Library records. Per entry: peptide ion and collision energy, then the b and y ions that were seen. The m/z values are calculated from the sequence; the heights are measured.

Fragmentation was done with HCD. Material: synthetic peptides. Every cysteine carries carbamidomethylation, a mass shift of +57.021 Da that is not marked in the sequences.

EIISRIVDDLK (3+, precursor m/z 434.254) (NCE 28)
- 147.113|23 (y1)
- 243.134|3 (b2)
- 260.197|58 (y2)
- 375.224|10 (y3)
- 429.756|7 (y7++)
- 473.272|100 (y8++)
- 490.251|11 (y4)
- 529.814|83 (y9++)
- 586.356|4 (y10++)
- 589.319|8 (y5)
- 702.403|4 (y6)

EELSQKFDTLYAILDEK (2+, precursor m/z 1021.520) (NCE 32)
- 147.113|29 (y1)
- 259.092|77 (b2)
- 276.155|83 (y2)
- 372.177|26 (b3)
- 391.182|73 (y3)
- 459.209|16 (b4)
- 504.266|100 (y4)
- 539.756|3 (b9++)
- 596.298|5 (b10++)
- 617.350|45 (y5)
- 664.343|2 (y11++)
- 677.830|7 (b11++)
- 688.388|45 (y6)
- 713.348|6 (b12++)
- 715.362|8 (b6)
- 728.390|12 (y12++)
- 769.891|1 (b13++)
- 792.419|3 (y13++)
- 835.935|11 (y14++)
- 851.451|34 (y7)
- 862.430|13 (b7)
- 892.477|13 (y15++)
- 948.467|2 (b16++)
- 956.999|3 (y16++)
- 964.535|11 (y8)
- 977.457|12 (b8)
- 1065.583|23 (y9)
- 1078.505|7 (b9)
- 1180.610|34 (y10)
- 1191.589|13 (b10)
- 1327.678|50 (y11)
- 1354.652|6 (b11)
- 1425.690|13 (b12)
- 1455.773|22 (y12)
- 1538.774|5 (b13)
- 1583.832|4 (y13)
- 1651.858|1 (b14)
- 1670.864|6 (y14)
- 1766.885|3 (b15)

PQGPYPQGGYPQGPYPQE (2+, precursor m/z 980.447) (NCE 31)
- 148.060|5 (y1)
- 226.119|44 (b2)
- 276.119|9 (y2)
- 283.140|7 (b3)
- 373.172|100 (y3)
- 536.235|4 (y4)
- 543.256|22 (b5)
- 633.288|5 (y5)
- 640.309|2 (b6)
- 690.309|9 (y6)
- 768.367|11 (b7)
- 825.389|3 (b8)
- 882.410|3 (b9)
- 915.421|20 (y8)
- 1045.474|22 (b10)
- 1142.526|2 (b11)
- 1270.585|6 (b12)
- 1327.607|4 (b13)
- 1417.638|1 (y13)
- 1587.723|4 (b15)

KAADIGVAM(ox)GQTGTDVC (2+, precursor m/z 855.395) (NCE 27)
- 179.048|100 (y1)
- 271.176|10 (b3)
- 278.117|42 (y2)
- 386.203|19 (b4)
- 393.144|7 (y3)
- 499.287|36 (b5)
- 551.213|6 (y5)
- 580.292|9 (b12++)
- 652.261|17 (y6)
- 655.377|70 (b7)
- 659.327|10 (b14++)
- 716.840|29 (b15++)
- 726.414|21 (b8)
- 766.375|15 (b16++)
- 780.319|6 (y7)
- 837.341|11 (y8)
- 873.450|23 (b9)
- 1055.413|15 (y10)
- 1058.530|38 (b11)
- 1159.578|15 (b12)
- 1211.503|10 (y12)
- 1216.599|6 (b13)
- 1317.647|8 (b14)
- 1432.674|19 (b15)
- 1531.742|9 (b16)

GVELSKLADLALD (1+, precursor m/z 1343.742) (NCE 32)
- 157.097|36 (b2)
- 286.140|100 (b3)
- 399.224|38 (b4)
- 486.256|49 (b5)
- 614.351|25 (b6)
- 727.435|91 (b7)
- 798.472|52 (b8)
- 858.493|12 (y8)
- 913.499|49 (b9)
- 945.525|10 (y9)
- 1026.583|24 (b10)
- 1058.609|5 (y10)
- 1097.620|22 (b11)
- 1210.704|14 (b12)

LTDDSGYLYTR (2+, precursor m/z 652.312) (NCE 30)
- 175.119|7 (y1)
- 215.139|37 (b2)
- 276.167|9 (y2)
- 330.166|5 (b3)
- 439.230|23 (y3)
- 445.193|7 (b4)
- 532.225|3 (b5)
- 552.314|21 (y4)
- 595.770|3 (y10++)
- 715.377|16 (y5)
- 772.399|41 (y6)
- 859.431|55 (y7)
- 974.458|36 (y8)
- 1089.485|100 (y9)
- 1190.532|36 (y10)

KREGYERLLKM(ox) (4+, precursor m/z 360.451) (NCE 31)
- 166.053|87 (y1)
- 294.148|24 (y2)
- 307.163|7 (b7+++)
- 323.513|4 (y7+++)
- 338.712|16 (y5++)
- 344.858|4 (b8+++)
- 382.190|7 (b6++)
- 382.552|24 (b9+++)
- 403.234|38 (y6++)
- 407.232|13 (y3)
- 414.246|9 (b3)
- 425.251|22 (b10+++)
- 437.568|98 (y10+++)
- 460.241|24 (b7++)
- 484.765|13 (y7++)
- 513.276|13 (y8++)
- 516.783|16 (b8++)
- 520.316|4 (y4)
- 573.325|100 (b9++)
- 577.797|4 (y9++)
- 805.460|2 (y6)